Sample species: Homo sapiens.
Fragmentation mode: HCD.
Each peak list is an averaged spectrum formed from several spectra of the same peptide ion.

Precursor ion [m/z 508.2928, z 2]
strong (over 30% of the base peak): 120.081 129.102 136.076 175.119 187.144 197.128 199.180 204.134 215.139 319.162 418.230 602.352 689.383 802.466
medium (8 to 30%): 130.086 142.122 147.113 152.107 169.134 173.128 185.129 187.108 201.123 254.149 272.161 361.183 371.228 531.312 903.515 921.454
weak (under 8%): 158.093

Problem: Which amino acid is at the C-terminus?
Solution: Lysine (K).

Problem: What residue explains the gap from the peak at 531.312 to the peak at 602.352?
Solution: The observed gap, 71.040, agrees with the residue mass of alanine (A), 71.037.

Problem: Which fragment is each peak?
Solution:
| m/z | ion |
|---|---|
| 147.113 | y1 +K |
| 204.134 | y2 +G |
| 319.162 | y3 +D |
| 418.230 | y4 +V |
| 531.312 | y5 +L |
| 602.352 | y6 +A |
| 689.383 | y7 +S |
| 802.466 | y8 +I |
| 129.102 | y1-H2O |
| 130.086 | y1-NH3 |
| 187.108 | y2-NH3 |
| 254.149 | int. ISA-H2O |
| 272.161 | int. ISA |
| 371.228 | int. VISA |

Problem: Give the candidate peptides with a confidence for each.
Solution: NVISALVDGK
Conf.: 0.99
Other contenders: none in contention